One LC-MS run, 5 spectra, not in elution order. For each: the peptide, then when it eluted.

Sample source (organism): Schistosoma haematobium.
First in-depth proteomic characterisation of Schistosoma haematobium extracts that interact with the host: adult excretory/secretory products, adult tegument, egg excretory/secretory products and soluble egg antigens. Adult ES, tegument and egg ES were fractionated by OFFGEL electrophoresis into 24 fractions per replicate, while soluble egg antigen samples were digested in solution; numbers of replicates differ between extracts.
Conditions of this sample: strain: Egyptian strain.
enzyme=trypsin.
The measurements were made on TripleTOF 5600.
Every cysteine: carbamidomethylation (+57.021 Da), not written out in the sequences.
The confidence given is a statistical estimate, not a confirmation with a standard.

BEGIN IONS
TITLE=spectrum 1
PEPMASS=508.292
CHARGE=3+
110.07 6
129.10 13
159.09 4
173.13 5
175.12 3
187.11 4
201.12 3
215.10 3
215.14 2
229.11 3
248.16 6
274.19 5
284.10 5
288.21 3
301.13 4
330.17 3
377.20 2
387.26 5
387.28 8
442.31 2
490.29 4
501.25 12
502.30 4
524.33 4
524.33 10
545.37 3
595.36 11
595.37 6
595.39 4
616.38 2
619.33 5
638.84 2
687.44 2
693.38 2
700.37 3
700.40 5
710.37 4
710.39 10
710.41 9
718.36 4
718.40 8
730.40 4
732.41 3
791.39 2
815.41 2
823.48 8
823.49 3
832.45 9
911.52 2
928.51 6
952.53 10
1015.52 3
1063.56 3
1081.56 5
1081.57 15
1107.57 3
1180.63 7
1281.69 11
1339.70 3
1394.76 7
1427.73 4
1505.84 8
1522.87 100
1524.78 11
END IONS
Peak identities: 110.07 is Imm-H; 175.12 is y1; 274.19 is y2; 330.17 is internal-TVE; 387.28 is y3; 524.33 is y4; 595.37 is y5; 700.40 is b6; 710.39 is y6; 823.48 is y7; 928.51 is b8; 952.53 is y8; 1063.56 is y9-H2O; 1081.56 is y9; 1180.63 is y10; 1281.69 is y11; 1394.76 is y12
ID: KLTVEEIDAHLVR
Match probability: 99%
Eluted at 28.0 min

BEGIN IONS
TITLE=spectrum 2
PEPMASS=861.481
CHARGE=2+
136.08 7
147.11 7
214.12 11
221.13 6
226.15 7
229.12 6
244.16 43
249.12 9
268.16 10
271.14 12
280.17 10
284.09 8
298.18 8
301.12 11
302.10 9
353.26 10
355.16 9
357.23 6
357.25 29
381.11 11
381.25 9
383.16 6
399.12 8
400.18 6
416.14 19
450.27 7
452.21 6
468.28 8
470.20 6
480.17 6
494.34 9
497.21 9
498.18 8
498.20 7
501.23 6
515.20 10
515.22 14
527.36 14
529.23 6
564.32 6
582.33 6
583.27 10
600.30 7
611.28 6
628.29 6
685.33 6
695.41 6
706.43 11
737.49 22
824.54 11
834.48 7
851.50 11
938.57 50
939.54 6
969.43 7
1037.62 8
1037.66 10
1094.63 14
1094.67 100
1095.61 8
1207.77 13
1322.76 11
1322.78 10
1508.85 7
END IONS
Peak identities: 147.11 is y1; 214.12 is b2; 226.15 is y2-H2O; 229.12 is internal-DI; 244.16 is y2; 271.14 is b3; 284.09 is internal-GED-H2O; 301.12 is internal-NGE; 302.10 is internal-GED; 357.25 is y3; 381.25 is internal-PIGI; 383.16 is b4-NH3; 400.18 is b4; 416.14 is internal-NGED; 497.21 is b5-H2O; 498.18 is b5-NH3; 515.22 is b5; 527.36 is y5; 600.30 is a6; 611.28 is b6-NH3; 628.29 is b6; 737.49 is y7; 824.54 is y8; 938.57 is y9; 1037.62 is y10; 1094.67 is y11; 1322.76 is y13; 1508.85 is y15
ID: VNGEDIGVNSPIGILPK
Match probability: 99%
Eluted at 36.4 min

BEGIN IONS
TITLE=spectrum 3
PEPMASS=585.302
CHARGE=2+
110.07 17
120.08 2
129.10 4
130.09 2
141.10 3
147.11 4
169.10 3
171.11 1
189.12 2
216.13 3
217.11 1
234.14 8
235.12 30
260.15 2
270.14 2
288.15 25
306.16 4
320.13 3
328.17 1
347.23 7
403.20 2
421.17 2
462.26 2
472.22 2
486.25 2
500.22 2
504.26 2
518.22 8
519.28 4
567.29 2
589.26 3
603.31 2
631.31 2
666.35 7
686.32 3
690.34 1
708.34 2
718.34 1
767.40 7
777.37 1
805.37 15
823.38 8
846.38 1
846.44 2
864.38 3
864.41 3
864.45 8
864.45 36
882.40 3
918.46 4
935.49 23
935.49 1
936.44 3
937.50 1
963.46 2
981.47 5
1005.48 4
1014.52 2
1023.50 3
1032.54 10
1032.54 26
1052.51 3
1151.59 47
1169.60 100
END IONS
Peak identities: 110.07 is Imm-H; 120.08 is Imm-F; 129.10 is y1-H2O; 130.09 is y1-NH3; 141.10 is internal-PA-CO; 147.11 is y1; 169.10 is internal-PA; 216.13 is y2-H2O; 217.11 is b2-H2O; 234.14 is y2; 235.12 is b2; 288.15 is b3-H2O; 306.16 is b3; 320.13 is internal-FGD; 347.23 is y3; 403.20 is internal-PTFG; 421.17 is internal-TFGD; 462.26 is y4; 486.25 is b5-H2O; 504.26 is b5; 518.22 is internal-PTFGD; 519.28 is y5; 631.31 is internal-PTFGDL; 666.35 is y6; 690.34 is b7-H2O; 708.34 is b7; 767.40 is y7; 805.37 is b8-H2O; 823.38 is b8; 846.44 is y8-H2O; 864.45 is y8; 918.46 is b9-H2O; 935.49 is y9; 936.44 is b9; 1005.48 is b10-H2O; 1014.52 is y10-H2O; 1023.50 is b10; 1032.54 is y10; 1169.60 is prec
ID: HPAPTFGDLSK
Match probability: 99%
Eluted at 22.7 min

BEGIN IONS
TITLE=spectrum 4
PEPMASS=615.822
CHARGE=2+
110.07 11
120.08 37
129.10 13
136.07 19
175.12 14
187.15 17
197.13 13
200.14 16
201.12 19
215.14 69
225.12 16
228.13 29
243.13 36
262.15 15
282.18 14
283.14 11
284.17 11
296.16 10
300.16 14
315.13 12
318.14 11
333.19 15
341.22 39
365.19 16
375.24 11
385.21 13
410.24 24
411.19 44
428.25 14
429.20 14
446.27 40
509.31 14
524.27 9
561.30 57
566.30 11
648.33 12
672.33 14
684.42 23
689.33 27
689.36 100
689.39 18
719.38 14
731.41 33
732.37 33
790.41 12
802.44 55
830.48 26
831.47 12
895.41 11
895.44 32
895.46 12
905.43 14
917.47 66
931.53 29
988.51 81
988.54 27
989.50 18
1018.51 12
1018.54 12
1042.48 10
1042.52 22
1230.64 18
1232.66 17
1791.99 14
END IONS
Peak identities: 175.12 is y1; 201.12 is internal-LS; 215.14 is a2; 225.12 is b2-H2O; 243.13 is b2; 262.15 is y2; 296.16 is b3-H2O; 300.16 is internal-LAD; 315.13 is internal-QDA; 375.24 is y3; 411.19 is b4-H2O; 429.20 is b4; 446.27 is y4; 524.27 is b5-H2O; 561.30 is y5; 672.33 is y6-NH3; 689.36 is y6; 802.44 is y7; 917.47 is y8; 988.51 is y9; 1230.64 is prec
ID: ELADIQDALSR
Match probability: 99%
Eluted at 31.4 min

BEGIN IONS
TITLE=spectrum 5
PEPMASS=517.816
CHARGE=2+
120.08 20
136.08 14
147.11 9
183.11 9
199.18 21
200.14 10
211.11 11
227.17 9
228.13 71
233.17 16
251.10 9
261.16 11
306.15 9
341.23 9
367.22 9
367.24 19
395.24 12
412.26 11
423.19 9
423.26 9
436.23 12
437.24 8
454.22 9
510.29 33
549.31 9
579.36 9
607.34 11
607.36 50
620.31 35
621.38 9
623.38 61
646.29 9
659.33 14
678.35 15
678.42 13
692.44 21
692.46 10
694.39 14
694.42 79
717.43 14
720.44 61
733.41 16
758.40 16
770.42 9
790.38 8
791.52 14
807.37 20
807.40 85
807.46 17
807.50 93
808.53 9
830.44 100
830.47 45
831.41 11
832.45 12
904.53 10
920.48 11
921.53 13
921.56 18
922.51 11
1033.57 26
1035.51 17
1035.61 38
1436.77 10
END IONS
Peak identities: 136.08 is Imm-Y; 147.11 is y1; 200.14 is a2; 211.11 is b2-NH3; 228.13 is b2; 395.24 is y7-H2O^2; 412.26 is b4; 423.26 is y3; 510.29 is y4; 623.38 is y5; 694.42 is y6; 758.40 is b7-NH3; 807.50 is y7; 904.53 is y8-NH3; 921.53 is y8
ID: LNLALSYLK
Match probability: 99%
Eluted at 35.1 min